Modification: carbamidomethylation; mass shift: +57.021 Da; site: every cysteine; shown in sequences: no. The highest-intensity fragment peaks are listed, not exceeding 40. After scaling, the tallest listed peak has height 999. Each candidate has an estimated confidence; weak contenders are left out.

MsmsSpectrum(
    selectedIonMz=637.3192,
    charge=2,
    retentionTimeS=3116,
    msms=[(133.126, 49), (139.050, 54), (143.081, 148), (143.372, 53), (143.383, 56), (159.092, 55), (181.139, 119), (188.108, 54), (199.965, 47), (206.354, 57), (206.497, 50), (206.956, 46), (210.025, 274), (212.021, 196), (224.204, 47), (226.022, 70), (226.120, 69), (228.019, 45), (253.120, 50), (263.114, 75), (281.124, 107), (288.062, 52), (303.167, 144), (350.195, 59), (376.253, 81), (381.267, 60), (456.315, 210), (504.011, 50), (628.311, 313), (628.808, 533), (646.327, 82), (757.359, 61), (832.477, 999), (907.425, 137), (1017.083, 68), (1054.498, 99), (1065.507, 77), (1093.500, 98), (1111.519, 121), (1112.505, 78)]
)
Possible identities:
1. R[+6.0201]GPAEESSSWR[+6.0201] (high, 99%)
PTMs: a heavy SILAC label on R1 and a heavy SILAC label on R11
Monoisotopic mass: 1272.6250 Da
Precursor error: -0.9 ppm
Bonds covered: 6 of 10
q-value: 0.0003
Protein match: Eukaryotic translation initiation factor 3 subunit A (EIF3A, Q14152)
Species: Homo sapiens
Fragment annotation: y1 (181.139) | y5 (628.311) | y6 (757.359) | y9 (1054.498) | y10 (1111.519) | b6 (646.327) | b9 (907.425) | b10 (1093.500) | y2-17 (350.195) | a10 (1065.507) | precursor-17^2 (628.808) | GPA internal (226.120) | W immonium (159.092)

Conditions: Sample organism: Homo sapiens. The study captures proteins bound to CGG repeat RNA inside cells to find regulators of repeat-associated non-AUG (RAN) translation in FXTAS. HEK293T cells were SILAC-labelled, with light cells expressing a PP7-tagged AUG-nLuc control RNA, medium cells a CGG100 repeat RNA and heavy cells a GGGGCC70 repeat RNA. Tagged RNAs were pulled down via FLAG-tagged PP7 coat protein under basal conditions or after thapsigargin-induced stress, in two independent experiments. Recorded for this sample: strain: HEK293T; material: cells; extract: FLAG pull-down of PP7-tagged RNA. Digested with trypsin. MS instrument: Orbitrap Fusion | fragmentation: HCD.